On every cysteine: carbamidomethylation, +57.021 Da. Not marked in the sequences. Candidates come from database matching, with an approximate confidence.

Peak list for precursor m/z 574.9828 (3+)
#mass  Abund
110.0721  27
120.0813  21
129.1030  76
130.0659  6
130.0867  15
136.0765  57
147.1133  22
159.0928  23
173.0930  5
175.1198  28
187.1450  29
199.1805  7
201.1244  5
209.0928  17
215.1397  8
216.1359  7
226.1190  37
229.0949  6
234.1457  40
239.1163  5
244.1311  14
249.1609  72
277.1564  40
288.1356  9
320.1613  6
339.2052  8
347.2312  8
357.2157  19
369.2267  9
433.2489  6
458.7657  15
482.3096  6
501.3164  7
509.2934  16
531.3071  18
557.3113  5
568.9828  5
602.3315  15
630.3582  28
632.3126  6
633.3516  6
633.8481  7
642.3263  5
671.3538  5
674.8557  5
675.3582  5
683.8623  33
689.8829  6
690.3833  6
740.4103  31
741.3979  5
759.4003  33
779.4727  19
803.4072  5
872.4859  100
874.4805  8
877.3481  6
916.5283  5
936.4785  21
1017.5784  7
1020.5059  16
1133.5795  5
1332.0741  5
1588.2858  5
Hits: {"DKLYWTHGYVLISK": "firm, 99%"}
Calculated mass: 1721.9141 Da
Precursor mass error: +7.2 ppm
Intensity explained: 48%
Bond coverage: 10 of 13
From protein: Gamma-tubulin complex component 6 (TUBGCP6, Q96RT7)
Position in protein: 565-578
Observed mass: 1721.927 Da
Fragment ions: 110.0721 is imm(H), 129.1030 is y1-H2O, 130.0867 is y1-NH3, 136.0765 is imm(Y), 147.1133 is y1, 159.0928 is imm(W), 216.1359 is a2, 226.1190 is b2-H2O, 234.1457 is y2, 244.1311 is b2, 320.1613 is internal GYV, 339.2052 is b3-H2O, 347.2312 is y3, 357.2157 is b3, 433.2489 is internal GYVL, 458.7657 is y8^2+, 509.2934 is y9^2+, 568.9828 is parent-H2O^3+, 602.3315 is y10^2+, 632.3126 is b10^2+, 674.8557 is y11-H2O^2+, 675.3582 is y11-NH3^2+, 683.8623 is y11^2+, 740.4103 is y12^2+, 779.4727 is y7, 916.5283 is y8, 1017.5784 is y9

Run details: The sample material stems from Homo sapiens. The peptides result from digestion with trypsin. Precursor fragmentation: HCD.